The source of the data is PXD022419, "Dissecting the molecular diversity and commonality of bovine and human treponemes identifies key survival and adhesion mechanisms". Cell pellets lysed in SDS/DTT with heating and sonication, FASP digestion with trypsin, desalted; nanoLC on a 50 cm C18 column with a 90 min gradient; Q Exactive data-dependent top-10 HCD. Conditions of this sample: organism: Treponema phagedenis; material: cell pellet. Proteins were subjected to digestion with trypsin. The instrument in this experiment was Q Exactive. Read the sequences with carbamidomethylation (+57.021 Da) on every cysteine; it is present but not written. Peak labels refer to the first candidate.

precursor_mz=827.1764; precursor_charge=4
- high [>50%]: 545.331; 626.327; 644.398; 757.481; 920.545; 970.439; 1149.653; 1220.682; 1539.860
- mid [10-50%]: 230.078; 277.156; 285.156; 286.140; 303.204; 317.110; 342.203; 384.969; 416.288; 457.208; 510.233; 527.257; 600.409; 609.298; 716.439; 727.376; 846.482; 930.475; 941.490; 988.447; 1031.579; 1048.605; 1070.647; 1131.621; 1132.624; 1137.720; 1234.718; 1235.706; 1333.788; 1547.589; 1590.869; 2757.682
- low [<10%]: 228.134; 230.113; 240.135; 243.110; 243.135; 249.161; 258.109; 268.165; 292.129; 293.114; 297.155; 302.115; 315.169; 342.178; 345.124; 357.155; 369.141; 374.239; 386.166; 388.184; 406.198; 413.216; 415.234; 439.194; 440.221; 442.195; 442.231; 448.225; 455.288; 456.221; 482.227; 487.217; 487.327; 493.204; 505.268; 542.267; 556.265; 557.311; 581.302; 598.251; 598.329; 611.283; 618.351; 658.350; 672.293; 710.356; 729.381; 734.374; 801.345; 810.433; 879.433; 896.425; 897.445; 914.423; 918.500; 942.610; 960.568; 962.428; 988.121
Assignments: int VQ (228.134); int DN (230.078); int TQ (230.113); int NGA (243.110); int EL (243.135); int YL-CO (249.161); int GAE (258.109); int YL (277.156); b3 (285.156); int QY (292.129); int NVT-H2O (297.155); y3 (303.204); int NVT (315.169); int SDN (317.110); b4 (342.178); int LVE (342.203); int NGAN (357.155); int QGAE (386.166); b5 (413.216); y4 (416.288); int LVEL (455.288); int DNVQ (457.208); int YLVE (505.268); b6-NH3 (510.233); b6 (527.257); y5 (545.331); a7 (598.329); b7-NH3 (609.298); b7 (626.327); y6 (644.398); b8-NH3 (710.356); b8 (727.376); y7 (757.481); y8 (920.545); b10-H2O (970.439); b10 (988.447); y9-NH3 (1031.579); y9 (1048.605); y10-NH3 (1132.624); y10 (1149.653); y11 (1220.682); y12 (1333.788); y15 (1590.869)
Proposed peptides:
1. AVNGANVTCTIASDNVQGAELATQYLVELVGK: confident
Mods: only the fixed ones
Molecular formula: C141H233N39O50S
Calculated monoisotopic mass: 3304.6609 Da
Backbone bonds with an ion: 18 of 31
Observed mass: 3304.676 Da
Looks chimeric with: EGVPIKPNPQAIYEILDILQVK (3+, m/z 826.47): b3 (286.140); y3 (374.239); y4 (487.327); y5 (600.409); y9 (1070.647); b11 (1131.621)